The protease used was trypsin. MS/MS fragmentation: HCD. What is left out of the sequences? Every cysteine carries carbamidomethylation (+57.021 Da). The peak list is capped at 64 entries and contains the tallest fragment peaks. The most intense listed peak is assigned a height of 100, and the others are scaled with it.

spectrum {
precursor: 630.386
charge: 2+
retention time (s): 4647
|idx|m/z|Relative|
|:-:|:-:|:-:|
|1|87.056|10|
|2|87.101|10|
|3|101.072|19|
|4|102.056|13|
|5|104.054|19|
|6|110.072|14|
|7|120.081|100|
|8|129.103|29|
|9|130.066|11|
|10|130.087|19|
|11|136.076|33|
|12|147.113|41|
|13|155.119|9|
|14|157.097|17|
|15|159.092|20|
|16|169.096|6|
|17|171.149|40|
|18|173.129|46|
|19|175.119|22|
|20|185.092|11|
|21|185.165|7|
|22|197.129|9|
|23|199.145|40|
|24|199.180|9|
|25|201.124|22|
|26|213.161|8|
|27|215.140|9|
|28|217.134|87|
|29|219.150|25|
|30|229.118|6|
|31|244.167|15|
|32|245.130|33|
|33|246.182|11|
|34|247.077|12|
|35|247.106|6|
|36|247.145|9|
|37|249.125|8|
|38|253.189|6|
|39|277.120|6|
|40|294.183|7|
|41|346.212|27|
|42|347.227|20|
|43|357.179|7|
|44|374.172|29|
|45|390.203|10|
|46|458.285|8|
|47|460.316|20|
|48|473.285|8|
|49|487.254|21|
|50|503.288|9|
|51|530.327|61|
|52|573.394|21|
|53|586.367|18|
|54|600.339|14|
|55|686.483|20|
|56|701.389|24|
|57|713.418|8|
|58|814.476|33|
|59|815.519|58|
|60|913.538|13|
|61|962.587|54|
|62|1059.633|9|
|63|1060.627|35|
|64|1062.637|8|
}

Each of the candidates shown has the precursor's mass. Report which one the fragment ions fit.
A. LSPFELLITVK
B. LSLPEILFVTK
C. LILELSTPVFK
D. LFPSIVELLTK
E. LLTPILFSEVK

A
Counting the matched b and y ions gives 12 for A, 6 for B, 2 for C, 2 for D and 2 for E.

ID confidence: 99%
Ion assignments:
| m/z | ion |
|---|---|
| 147.11 | y1 |
| 246.18 | y2 |
| 347.23 | y3 |
| 460.32 | y4 |
| 573.39 | y5 |
| 686.48 | y6 |
| 815.52 | y7 |
| 962.59 | y8 |
| 1059.63 | y9 |
| 530.33 | y9^2+ |
| 201.12 | b2 |
| 913.54 | b8 |
| 129.10 | y1-18 |
| 130.09 | y1-17 |
| 473.29 | y8-17^2+ |
| 173.13 | a2 |
| 374.17 | internal-PFE |
| 390.20 | internal-FEL |
| 487.25 | internal-PFEL |
| 503.29 | internal-FELL |
| 600.34 | internal-PFELL |
| 102.06 | Imm-E |
| 120.08 | Imm-F |